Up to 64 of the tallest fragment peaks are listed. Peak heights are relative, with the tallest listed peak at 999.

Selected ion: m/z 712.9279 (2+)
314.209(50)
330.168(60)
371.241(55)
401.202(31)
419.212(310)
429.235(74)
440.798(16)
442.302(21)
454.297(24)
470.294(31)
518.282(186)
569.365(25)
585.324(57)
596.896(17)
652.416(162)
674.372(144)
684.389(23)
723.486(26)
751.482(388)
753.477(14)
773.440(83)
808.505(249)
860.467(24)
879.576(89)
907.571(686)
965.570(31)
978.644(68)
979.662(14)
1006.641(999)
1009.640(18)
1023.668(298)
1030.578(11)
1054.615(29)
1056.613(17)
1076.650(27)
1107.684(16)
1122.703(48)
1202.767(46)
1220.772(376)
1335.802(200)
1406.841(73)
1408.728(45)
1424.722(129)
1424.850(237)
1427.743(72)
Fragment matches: 419.212 -> y3 +K[+86.0368]DA, 518.282 -> y4 +V, 674.372 -> y6 +GV, 773.440 -> y7 +V, 1054.615 -> y10 +PAL, 371.241 -> b3 +TLR, 652.416 -> b6 +PAL, 751.482 -> b7 +V, 808.505 -> b8 +G, 907.571 -> b9 +V, 1006.641 -> b10 +V, 1220.772 -> b11 +K[+86.0368], 1335.802 -> b12 +D, 401.202 -> y3-H2O, 1202.767 -> b11-H2O, 723.486 -> a7, 879.576 -> a9, 978.644 -> a10, 1424.850 -> precursor, 314.209 -> int VK[+86.0368], 330.168 -> int K[+86.0368]D, 429.235 -> int VK[+86.0368]D, 470.294 -> int GVVK[+86.0368]
Call: TLRPALVGVVK[+86.0368]DA
P(correct): 90%
Precursor error: +1.0 ppm
Explained intensity: 82%
Bond coverage: 8 of 12
Protein: GrpE protein homolog 1, mitochondrial (Grpel1, Q99LP6)
Residues: 205-217
Neutral mass: 1423.841 Da
Order not fixed by the main ion series: T1-R3, P4-L6

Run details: The sample is from Mus musculus. Recorded for this sample: material: kidney. The sample was digested using trypsin. Instrument: timsTOF Pro. The peak lists were processed by MaxQuant, which moves fragments of known charge to their 1+ m/z.